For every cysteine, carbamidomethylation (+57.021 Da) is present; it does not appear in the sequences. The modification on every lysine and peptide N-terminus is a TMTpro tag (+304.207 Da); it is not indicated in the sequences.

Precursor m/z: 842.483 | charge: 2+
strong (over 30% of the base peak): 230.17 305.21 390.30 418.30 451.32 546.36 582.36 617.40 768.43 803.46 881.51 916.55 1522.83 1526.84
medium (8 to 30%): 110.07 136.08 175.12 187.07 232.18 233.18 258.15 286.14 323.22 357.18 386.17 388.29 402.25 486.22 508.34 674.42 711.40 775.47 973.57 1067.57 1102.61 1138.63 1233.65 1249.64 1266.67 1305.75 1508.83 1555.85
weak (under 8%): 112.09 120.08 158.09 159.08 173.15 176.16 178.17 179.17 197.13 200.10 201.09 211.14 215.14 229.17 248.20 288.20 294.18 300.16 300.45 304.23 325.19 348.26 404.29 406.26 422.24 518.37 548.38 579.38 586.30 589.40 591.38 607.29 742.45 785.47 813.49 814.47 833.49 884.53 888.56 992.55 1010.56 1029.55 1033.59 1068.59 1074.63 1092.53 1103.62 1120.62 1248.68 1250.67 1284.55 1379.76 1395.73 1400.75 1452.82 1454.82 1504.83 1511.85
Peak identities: 451.32 y1 +K; 582.36 y2 +M; 711.40 y3 +E; 768.43 y4 +G; 881.51 y5 +I; 1067.57 y7 +GE; 1266.67 y9 +QA; 418.30 b1 +I; 546.36 b2 +Q; 617.40 b3 +A; 674.42 b4 +G; 803.46 b5 +E; 916.55 b6 +I; 973.57 b7 +G; 1102.61 b8 +E; 1233.65 b9 +M; 1249.64 y9-17; 390.30 a1; 518.37 a2; 589.40 a3; 775.47 a5; 833.49 prec-18^2; 159.08 int GE-28; 187.07 int GE; 200.10 int QA; 300.16 int GEI; 357.18 int GEIG; 386.17 int QAGE; 305.21 tag ion
Assignment: IQAGEIGEMK
Estimated confidence: near certain
Alternatives: nothing close
Matched intensity: 54%
Protein: Y-box-binding protein 3 (YBX3, P16989)
Protein positions: 259-268
Order not fixed by the main ion series: none

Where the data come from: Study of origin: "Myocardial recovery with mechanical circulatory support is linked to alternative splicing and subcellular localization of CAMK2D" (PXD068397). The analysed material came from Homo sapiens. Cleaved with trypsin. MS instrument: Q Exactive HF-X. Multiply charged fragments may be listed at their singly charged m/z, since the data were charge-deconvoluted.